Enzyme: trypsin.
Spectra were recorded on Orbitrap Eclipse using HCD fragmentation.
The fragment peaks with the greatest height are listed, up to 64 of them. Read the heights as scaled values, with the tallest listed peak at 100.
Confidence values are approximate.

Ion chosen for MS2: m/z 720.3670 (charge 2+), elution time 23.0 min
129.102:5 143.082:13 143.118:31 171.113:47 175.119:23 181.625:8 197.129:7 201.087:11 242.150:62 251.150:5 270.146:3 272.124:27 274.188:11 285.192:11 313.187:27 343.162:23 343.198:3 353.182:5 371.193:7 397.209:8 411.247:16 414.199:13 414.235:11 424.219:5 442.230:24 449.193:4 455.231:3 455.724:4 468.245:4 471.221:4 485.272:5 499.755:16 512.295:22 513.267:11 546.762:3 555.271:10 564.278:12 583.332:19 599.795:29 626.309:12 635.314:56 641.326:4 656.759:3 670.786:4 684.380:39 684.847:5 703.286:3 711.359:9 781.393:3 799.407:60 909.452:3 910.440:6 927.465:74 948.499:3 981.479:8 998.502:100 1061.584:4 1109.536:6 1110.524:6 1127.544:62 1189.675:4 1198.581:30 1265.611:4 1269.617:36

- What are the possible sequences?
  AVAAEAQDTATHVR
Estimated confidence: 0.99
Next best: none

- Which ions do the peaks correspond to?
  * 175.119 = y(1)+
* 274.188 = y(2)+
* 411.247 = y(3)+
* 512.295 = y(4)+
* 583.332 = y(5)+
* 684.380 = y(6)+
* 799.407 = y(7)+
* 927.465 = y(8)+
* 998.502 = y(9)+
* 499.755 = y(9)++
* 1127.544 = y(10)+
* 564.278 = y(10)++
* 1198.581 = y(11)+
* 599.795 = y(11)++
* 1269.617 = y(12)+
* 635.314 = y(12)++
* 684.847 = y(13)++
* 171.113 = b(2)+
* 242.150 = b(3)+
* 313.187 = b(4)+
* 442.230 = b(5)+
* 513.267 = b(6)+
* 641.326 = b(7)+
* 1265.611 = b(13)+
* 781.393 = y(7)-H2O+
* 909.452 = y(8)-H2O+
* 455.231 = y(8)-H2O++
* 455.724 = y(8)-NH3++
* 981.479 = y(9)-NH3+
* 1109.536 = y(10)-H2O+
* 1110.524 = y(10)-NH3+
* 555.271 = y(10)-H2O++
* 626.309 = y(12)-H2O++
* 424.219 = b(5)-H2O+
* 143.118 = a(2)+
* 285.192 = a(4)+
* 414.235 = a(5)+
* 485.272 = a(6)+
* 711.359 = precursor-H2O++
* 143.082 = internal AA
* 201.087 = internal AE
* 272.124 = internal AAE
* 343.162 = internal AAEA
* 371.193 = internal VAAE

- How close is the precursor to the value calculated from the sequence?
  Taking 720.3655 as the calculated m/z, the error equals +2.1 ppm.